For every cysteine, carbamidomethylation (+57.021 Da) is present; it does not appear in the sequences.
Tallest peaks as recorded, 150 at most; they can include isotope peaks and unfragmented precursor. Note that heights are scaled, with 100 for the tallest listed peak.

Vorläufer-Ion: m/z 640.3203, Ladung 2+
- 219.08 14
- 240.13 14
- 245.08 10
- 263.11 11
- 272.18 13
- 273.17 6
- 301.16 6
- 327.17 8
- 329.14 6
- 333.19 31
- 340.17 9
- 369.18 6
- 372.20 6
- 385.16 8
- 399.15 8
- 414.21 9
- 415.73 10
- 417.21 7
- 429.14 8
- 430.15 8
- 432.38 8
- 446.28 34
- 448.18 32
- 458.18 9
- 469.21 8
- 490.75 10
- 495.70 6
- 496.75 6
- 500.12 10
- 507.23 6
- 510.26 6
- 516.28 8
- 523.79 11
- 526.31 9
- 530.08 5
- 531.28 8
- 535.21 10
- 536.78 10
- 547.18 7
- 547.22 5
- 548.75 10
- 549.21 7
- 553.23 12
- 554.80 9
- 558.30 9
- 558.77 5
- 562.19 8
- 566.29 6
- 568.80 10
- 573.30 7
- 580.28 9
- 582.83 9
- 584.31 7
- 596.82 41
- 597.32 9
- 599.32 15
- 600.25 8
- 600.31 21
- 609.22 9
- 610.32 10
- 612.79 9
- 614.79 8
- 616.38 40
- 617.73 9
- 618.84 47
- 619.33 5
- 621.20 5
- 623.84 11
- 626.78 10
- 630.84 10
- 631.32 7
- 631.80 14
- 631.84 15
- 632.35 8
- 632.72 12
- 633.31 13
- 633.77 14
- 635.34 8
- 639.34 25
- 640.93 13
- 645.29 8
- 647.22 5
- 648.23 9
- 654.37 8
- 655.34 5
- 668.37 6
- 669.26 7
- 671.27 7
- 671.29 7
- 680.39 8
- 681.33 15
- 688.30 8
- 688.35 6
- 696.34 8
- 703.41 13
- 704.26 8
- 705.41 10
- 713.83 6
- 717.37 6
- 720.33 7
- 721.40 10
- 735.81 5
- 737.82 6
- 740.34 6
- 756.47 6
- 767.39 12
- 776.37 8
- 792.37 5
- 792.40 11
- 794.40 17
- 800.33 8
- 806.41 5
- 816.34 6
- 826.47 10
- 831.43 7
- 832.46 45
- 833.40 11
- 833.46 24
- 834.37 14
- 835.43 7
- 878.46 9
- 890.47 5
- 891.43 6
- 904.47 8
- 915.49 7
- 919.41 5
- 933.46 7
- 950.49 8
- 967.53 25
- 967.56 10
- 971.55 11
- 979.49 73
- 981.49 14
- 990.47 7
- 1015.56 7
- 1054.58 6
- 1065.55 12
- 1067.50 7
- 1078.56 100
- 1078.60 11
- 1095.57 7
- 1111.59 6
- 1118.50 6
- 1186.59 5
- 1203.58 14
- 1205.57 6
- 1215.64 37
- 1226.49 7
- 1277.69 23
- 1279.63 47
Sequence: SNVM[Oxidation]ESGLLWK (0.99)
PTMs: oxidation on M4 | Molecular formula: C56H90N14O18S | Calculated mass: 1278.6278 Da | Error: -1.4 ppm | Matched intensity: 27% | Bond coverage: 7 of 10 | Protein match: 3-isopropylmalate dehydrogenase (leuB, Q9ABN3) | Residues: 188-198
Peak labels: 333.19 = y2, 446.28 = y3, 616.38 = y5, 703.41 = y6, 832.46 = y7, 979.49 = y8, 1078.56 = y9, 301.16 = b3, 448.18 = b4, 834.37 = b8, 704.26 = b7-NH3, 631.32 = precursor-H2O²⁺, 631.80 = precursor-NH3²⁺, 1279.63 = precursor, 833.46 = y7 iso1

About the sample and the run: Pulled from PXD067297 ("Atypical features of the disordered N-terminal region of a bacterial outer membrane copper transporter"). The specimen is from Caulobacter vibrioides NA1000. Digestion enzyme: trypsin. The experiment used timsTOF Pro as its mass spectrometer.